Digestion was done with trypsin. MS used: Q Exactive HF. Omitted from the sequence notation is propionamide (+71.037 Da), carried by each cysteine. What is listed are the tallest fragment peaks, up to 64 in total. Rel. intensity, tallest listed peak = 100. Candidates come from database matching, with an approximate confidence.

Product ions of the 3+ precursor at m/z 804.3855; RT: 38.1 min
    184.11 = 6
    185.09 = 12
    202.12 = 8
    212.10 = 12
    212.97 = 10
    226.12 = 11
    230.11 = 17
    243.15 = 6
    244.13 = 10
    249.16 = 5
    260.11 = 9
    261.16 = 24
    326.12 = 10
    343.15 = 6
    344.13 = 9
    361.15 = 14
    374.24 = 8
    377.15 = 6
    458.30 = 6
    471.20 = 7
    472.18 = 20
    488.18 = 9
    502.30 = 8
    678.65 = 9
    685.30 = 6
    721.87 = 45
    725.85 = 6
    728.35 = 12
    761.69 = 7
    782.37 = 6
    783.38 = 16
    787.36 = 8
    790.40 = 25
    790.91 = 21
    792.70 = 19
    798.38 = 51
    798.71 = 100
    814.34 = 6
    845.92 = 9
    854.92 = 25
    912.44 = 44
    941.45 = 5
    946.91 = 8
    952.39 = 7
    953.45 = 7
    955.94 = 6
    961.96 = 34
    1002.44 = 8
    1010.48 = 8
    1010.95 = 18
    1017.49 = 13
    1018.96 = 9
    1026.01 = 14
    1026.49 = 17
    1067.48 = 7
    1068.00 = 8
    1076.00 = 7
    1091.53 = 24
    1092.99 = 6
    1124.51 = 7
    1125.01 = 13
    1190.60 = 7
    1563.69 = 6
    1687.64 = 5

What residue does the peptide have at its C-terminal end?
K (lysine).

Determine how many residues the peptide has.
Its length is 20 residues.

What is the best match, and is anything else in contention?
QTMQVDEHPRPQTTMEQLNK (0.99)

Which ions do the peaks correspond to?
p-NH3^3 798.71
p-H2O^3 798.38
y12^2 721.87
y15^2 912.44
y16^2 961.96
y13^2 790.40
y14^2 854.92
y2 261.16
y18^2 1091.53
b4-NH3 472.18
b17-NH3^2 1010.95
b2 230.11
y17^2 1026.01
b3 361.15
b19-NH3^2 isotope 1125.01
y17-NH3^2 1017.49
b2-H2O 212.10
int. PQ 226.12
y2-NH3 244.13
int. MQ 260.11
y14-H2O^2 845.92
b3-NH3 344.13
a2 202.12
y3 374.24
b16-NH3^2 946.91
y4 502.30
b4-H2O 471.20
b18^2 1076.00
y16-NH3^2 953.45
b18-NH3^2 1067.48
b8-NH3 952.39
b19-NH3^2 1124.51
y2-H2O 243.15
b3-H2O 343.15
b6-H2O 685.30
b7-H2O 814.34

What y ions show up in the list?
y2, y3, y4, y12, y13, y14, y15, y16, y17 and y18.

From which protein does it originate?
3-ketoacyl-CoA thiolase, mitochondrial (ACAA2, Q3T0R7), residues 215 to 234.

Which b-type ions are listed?
b2, b3 and b18.

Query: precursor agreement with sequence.
Theory gives m/z 804.3863; the error is then -0.9 ppm.